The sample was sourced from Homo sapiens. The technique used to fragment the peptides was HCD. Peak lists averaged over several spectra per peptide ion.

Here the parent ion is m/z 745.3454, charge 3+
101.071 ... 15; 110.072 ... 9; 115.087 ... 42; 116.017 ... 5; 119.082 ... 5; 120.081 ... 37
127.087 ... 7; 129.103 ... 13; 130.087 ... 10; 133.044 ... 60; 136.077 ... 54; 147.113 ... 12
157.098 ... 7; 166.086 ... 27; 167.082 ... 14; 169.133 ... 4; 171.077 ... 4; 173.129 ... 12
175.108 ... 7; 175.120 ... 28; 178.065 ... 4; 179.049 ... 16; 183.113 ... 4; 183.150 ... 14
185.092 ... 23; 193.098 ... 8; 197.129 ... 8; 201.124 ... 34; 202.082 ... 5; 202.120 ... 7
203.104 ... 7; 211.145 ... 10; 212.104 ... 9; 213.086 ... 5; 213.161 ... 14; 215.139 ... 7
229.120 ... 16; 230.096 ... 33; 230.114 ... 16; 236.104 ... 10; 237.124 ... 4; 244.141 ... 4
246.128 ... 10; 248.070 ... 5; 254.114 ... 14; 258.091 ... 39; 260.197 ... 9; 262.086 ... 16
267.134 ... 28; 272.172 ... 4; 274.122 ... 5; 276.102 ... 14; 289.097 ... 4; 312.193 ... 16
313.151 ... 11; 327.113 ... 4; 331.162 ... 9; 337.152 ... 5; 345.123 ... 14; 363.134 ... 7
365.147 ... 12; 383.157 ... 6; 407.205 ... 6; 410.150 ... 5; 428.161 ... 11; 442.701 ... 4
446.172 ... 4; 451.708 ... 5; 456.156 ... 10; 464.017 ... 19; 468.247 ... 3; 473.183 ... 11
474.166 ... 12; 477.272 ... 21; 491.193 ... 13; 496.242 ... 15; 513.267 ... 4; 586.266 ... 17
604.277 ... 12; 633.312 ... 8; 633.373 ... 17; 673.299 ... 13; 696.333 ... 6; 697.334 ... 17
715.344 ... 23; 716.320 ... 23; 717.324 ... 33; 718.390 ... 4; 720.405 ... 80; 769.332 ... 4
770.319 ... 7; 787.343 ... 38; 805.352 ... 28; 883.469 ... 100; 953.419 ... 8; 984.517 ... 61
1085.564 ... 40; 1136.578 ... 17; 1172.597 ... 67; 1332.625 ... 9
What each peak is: {"166.086": "y1 +F", "267.134": "y2 +T", "477.272": "y4 +PL", "633.373": "y5 +R", "720.405": "y6 +S", "883.469": "y7 +Y", "984.517": "y8 +T", "1085.564": "y9 +T", "1172.597": "y10 +S", "1332.625": "y11 +C[Carbamidomethyl]", "715.344": "y12^2+ +P", "230.114": "b2 +QT", "331.162": "b3 +T", "491.193": "b4 +C[Carbamidomethyl]", "604.277": "b5 +I", "805.352": "b7 +SN", "212.104": "b2-H2O", "213.086": "b2-NH3", "313.151": "b3-H2O", "473.183": "b4-H2O", "474.166": "b4-NH3", "586.266": "b5-H2O", "673.299": "b6-H2O", "787.343": "b7-H2O", "101.071": "a1", "202.120": "a2", "173.129": "int IS-CO", "175.108": "int TT-CO", "183.113": "int IS-H2O", "183.150": "int PL-CO", "185.092": "int TT-H2O", "197.129": "int LT-H2O", "201.124": "int IS", "202.082": "int SN", "203.104": "int TT", "211.145": "int PL", "215.139": "int LT", "230.096": "int PC[Carbamidomethyl]-CO", "244.141": "int SR", "246.128": "int C[Carbamidomethyl]I-CO", "248.070": "int C[Carbamidomethyl]S", "258.091": "int PC[Carbamidomethyl]", "262.086": "int TC[Carbamidomethyl]", "274.122": "int C[Carbamidomethyl]I", "312.193": "int PLT", "327.113": "int PC[Carbamidomethyl]S-H2O", "345.123": "int PC[Carbamidomethyl]S", "363.134": "int TTC[Carbamidomethyl]", "407.205": "int YSR", "446.172": "int PC[Carbamidomethyl]ST", "120.081": "immonium F", "133.044": "immonium C(cam)", "136.077": "immonium Y"}
What it could be:
  QTTC[Carbamidomethyl]ISNPC[Carbamidomethyl]STTYSRPLTF	0.99
Elemental formula: C94H148N26O33S2
Calculated monoisotopic mass: 2233.0144 Da